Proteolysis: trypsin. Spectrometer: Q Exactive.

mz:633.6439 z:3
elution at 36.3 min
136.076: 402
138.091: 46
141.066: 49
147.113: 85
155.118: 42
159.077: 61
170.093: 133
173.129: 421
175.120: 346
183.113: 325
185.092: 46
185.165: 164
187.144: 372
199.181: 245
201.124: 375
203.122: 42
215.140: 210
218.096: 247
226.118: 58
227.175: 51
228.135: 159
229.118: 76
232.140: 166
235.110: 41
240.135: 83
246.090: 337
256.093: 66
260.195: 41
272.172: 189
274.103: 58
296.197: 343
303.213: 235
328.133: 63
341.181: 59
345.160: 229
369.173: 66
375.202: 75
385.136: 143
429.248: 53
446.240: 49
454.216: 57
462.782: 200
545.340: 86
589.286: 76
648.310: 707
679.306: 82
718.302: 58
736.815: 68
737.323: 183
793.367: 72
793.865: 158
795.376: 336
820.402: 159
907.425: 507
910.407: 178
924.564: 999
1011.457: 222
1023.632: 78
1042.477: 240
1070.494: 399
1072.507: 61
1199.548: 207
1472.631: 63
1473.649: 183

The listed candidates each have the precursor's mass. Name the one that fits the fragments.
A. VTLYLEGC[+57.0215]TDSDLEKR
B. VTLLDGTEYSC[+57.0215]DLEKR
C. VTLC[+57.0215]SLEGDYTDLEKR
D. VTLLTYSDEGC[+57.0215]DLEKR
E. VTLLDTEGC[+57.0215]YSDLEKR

The answer is B, VTLLDGTEYSC[+57.0215]DLEKR. Matches among the b and y ions: 5 for A, 13 for B, 5 for C, 8 for D and 9 for E.

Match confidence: 99%
Interpreted peaks: y7 at 907.425; a2 at 173.129; imm Y at 136.076; y8 at 1070.494; b2 at 201.124; y1 at 175.120; b3-18 at 296.197; b2-18 at 183.113; y2 at 303.213; y9 at 1199.548; y6 at 820.402; y4 at 545.340; y11^2 at 679.306; y13^2 at 793.367; y12^2 at 736.815; int. DGT-18 at 256.093; y12 at 1472.631; int. DGT at 274.103; y7^2 at 454.216